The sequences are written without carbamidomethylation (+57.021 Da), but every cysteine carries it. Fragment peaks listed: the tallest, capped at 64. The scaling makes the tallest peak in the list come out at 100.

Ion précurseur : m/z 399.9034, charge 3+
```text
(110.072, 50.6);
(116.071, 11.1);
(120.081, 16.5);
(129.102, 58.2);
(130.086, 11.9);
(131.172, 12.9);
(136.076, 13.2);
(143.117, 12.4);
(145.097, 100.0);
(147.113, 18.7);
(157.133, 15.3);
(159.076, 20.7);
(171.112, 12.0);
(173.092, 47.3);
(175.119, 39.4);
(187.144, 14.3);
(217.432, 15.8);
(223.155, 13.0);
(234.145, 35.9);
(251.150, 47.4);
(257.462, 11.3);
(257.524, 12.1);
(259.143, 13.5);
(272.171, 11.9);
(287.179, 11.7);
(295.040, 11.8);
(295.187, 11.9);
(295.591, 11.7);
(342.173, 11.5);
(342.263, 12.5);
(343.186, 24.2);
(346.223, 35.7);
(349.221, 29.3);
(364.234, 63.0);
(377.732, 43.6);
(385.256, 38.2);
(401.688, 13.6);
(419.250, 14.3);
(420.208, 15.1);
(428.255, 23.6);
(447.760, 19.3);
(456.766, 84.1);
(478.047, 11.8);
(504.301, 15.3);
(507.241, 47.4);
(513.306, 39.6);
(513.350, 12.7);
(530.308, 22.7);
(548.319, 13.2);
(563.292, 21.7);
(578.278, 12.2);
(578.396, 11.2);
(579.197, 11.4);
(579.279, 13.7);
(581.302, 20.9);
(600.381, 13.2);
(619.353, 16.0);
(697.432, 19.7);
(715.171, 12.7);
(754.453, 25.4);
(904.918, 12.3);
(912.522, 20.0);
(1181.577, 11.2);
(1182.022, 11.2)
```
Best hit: TAIGTGPSKPLR
Confidence: almost certain, 99%
Mods: none | Elemental formula: C52H92N16O16 | Monoisotopic mass: 1196.6877 Da | Mass error: +0.5 ppm | Explained intensity: 39% | Cleavages seen: 9 of 11 | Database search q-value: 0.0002 | From protein: Pericentrin/AKAP-450 centrosomal targeting domain (A0A0F7SRC3) | Position in protein: 1937-1948 | Observed mass: 1196.688 Da
Peak identities: a2 145.097, y9 2+ 456.766, b2 173.092, y7 2+ 377.732, y10 2+ 513.306, y1 175.119, y3 385.256, y6 2+ 349.221, y7 754.453, y8 2+ 428.255, y9 912.522, y6 697.432, y9-H2O 2+ 447.760, y10-H2O 2+ 504.301, y8-H2O 2+ 419.250, y5 600.381, y4 513.350

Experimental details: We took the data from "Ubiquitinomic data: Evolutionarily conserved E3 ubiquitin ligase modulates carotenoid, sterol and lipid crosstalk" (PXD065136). The sample derives from Phaffia rhodozyma. Experimental condition: strain: CBS 6938; genotype: wild type; material: cells; time: 12 h culture; extract: K-ε-GG ubiquitin remnant peptide enrichment. Protease used: trypsin. Measured on Q Exactive HF-X (HCD).